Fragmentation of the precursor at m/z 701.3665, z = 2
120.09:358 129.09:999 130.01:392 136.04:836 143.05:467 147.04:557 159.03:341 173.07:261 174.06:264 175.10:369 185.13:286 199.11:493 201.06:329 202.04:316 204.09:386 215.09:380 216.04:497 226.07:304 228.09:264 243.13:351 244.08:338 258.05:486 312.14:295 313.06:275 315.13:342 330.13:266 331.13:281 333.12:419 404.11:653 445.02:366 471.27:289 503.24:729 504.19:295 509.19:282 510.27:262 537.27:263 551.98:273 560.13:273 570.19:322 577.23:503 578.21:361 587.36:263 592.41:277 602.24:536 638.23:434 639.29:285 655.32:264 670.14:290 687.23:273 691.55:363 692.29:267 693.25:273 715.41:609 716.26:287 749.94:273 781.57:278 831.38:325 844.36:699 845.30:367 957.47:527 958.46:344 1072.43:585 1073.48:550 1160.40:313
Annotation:
y1: 147.04
y2: 333.12
y3: 404.11
y4: 503.24
y5: 602.24
y6: 715.41
y7: 844.36
y8: 957.47
y9: 1072.43
b3: 330.13
b4: 445.02
b6: 687.23
y1-H2O: 129.09
b3-H2O: 312.14
b6-NH3: 670.14
a2: 174.06
p-H2O^2: 692.29
p-NH3^2: 693.25
y4+i: 504.19
y6+i: 716.26
y7+i: 845.30
y8+i: 958.46
Possible sequences:
* NSQDLELVVAE[+57.0215]K: fair, 75%
* other: speculative, 25%

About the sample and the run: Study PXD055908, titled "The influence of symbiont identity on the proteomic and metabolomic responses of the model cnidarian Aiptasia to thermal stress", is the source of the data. The sample was sourced from Exaiptasia diaphana. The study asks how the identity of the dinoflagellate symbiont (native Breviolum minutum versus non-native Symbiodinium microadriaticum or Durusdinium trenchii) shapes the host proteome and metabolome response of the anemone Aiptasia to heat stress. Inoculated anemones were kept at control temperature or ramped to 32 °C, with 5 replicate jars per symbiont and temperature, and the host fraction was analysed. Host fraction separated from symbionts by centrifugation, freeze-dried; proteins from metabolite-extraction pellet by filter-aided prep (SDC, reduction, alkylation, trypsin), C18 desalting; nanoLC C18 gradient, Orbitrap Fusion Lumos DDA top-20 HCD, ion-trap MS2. Experimental condition: material: host tissue fraction (symbionts removed). Proteins were subjected to digestion with trypsin. Acquisition details: instrument Orbitrap Fusion Lumos, fragmentation HCD. Fragment tolerance: 0.5 m/z.